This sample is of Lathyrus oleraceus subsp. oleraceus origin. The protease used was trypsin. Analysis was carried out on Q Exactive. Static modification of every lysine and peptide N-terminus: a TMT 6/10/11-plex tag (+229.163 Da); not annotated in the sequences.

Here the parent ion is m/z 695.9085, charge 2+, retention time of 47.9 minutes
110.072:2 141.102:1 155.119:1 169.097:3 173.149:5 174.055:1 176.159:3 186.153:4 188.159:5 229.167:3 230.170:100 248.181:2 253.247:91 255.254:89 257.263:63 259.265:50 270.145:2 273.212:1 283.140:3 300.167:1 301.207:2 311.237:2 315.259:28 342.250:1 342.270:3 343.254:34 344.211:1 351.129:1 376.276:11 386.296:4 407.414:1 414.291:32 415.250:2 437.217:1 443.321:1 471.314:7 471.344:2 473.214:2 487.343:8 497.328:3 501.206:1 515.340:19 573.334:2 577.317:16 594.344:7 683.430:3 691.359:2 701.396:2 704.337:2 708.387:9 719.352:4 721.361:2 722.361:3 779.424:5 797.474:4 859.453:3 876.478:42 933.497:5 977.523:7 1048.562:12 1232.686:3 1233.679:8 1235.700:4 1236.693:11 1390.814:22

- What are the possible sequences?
  IATPANW(diox)K [high, 90%]

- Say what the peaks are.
  230.170 (intact tag), 270.145 (internal ATP), 283.140 (internal PAN), 315.259 (a1+), 343.254 (b1+), 376.276 (y1+), 386.296 (a2+), 414.291 (b2+), 487.343 (a3+), 497.328 (b3-H2O+), 501.206 (internal PANW(diox)), 515.340 (b3+), 577.317 (y2-NH3+), 594.344 (y2+), 683.430 (b5+), 691.359 (y3-NH3+), 708.387 (y3+), 779.424 (y4+), 797.474 (b6+), 859.453 (y5-NH3+), 876.478 (y5+), 977.523 (y6+), 1048.562 (y7+), 1390.814 (parent+)

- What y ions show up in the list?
  y1, y2, y3, y4, y5, y6 and y7.

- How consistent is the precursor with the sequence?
  By calculation the m/z is 695.9084, which means an error of +0.2 ppm.

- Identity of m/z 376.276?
  The m/z 376.276 peak is y1+, meaning the last residue (K), charge 1+.

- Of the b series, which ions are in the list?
  b1, b2, b3, b5 and b6.